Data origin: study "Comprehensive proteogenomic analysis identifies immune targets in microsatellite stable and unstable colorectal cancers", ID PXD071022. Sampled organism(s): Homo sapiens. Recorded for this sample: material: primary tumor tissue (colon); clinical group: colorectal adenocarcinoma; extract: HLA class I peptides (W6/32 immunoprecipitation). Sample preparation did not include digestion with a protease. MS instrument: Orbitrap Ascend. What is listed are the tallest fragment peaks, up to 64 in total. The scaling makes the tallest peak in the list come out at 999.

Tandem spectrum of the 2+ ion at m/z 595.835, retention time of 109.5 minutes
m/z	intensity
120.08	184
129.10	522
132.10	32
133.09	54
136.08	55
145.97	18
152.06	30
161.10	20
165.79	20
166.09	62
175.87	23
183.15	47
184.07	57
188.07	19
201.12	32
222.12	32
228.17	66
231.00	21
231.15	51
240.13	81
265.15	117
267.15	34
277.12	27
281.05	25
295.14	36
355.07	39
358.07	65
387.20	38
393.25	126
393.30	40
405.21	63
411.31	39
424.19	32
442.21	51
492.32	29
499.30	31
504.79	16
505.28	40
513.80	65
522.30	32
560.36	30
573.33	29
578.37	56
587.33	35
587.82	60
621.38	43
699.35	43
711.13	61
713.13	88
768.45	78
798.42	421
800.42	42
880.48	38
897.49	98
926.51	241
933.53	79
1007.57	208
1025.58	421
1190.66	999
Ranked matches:
1) KEFFFVKVF, probability 99%
PTMs: none | Molecular formula: C63H87N11O12 | Calculated monoisotopic mass: 1189.6536 Da | Backbone bonds with an ion: 6 of 8 | Taxon: Homo sapiens | Observed mass: 1189.655 Da | Residues the ladder does not order: K1-E2
Labelled peaks:
mz,ion
166.09,y1
265.15,y2
393.25,y3
492.32,y4
933.53,y7
405.21,b3
699.35,b5
798.42,b6
926.51,b7
1025.58,b8
240.13,b2-H2O
387.20,b3-H2O
1007.57,b8-H2O
587.33,p-NH3++
1190.66,p
424.19,internal-EFF
442.21,internal-FFF
120.08,immonium F